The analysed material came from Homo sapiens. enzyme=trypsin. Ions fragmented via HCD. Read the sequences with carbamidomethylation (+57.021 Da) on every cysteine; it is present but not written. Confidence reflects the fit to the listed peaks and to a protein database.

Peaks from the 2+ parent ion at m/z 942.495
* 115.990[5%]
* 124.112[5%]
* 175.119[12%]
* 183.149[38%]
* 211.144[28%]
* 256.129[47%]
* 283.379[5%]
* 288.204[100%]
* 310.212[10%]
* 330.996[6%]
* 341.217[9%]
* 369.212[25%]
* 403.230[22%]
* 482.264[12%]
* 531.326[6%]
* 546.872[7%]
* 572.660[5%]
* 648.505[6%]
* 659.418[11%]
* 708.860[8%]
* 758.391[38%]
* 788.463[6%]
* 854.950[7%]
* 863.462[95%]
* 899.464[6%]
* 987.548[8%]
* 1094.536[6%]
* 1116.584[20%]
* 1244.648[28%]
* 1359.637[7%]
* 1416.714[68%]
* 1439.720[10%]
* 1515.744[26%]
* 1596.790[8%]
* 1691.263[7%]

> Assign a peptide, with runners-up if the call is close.
SAPIVGDQEQAEKKDLR
Confidence: high
Not ruled out: none

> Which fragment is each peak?
y1 at 175.119 | y2 at 288.204 | y3 at 403.230 | y4 at 531.326 | y5 at 659.418 | y6 at 788.463 | y8 at 987.548 | y10 at 1244.648 | y12 at 1416.714 | y12(2+) at 708.860 | y13(2+) at 758.391 | y15(2+) at 863.462 | b3 at 256.129 | b4 at 369.212 | b15 at 1596.790 | y15-NH3(2+) at 854.950 | a4 at 341.217 | int. PI-CO at 183.149 | int. PI at 211.144 | int. PIV at 310.212 | int. PIVGD at 482.264

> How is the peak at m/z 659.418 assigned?
The peak at m/z 659.418 belongs to y5, i.e. the last 5 residues (KKDLR), charge 1+.

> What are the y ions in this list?
y1, y2, y3, y4, y5, y6, y8, y10, y12, y13 and y15.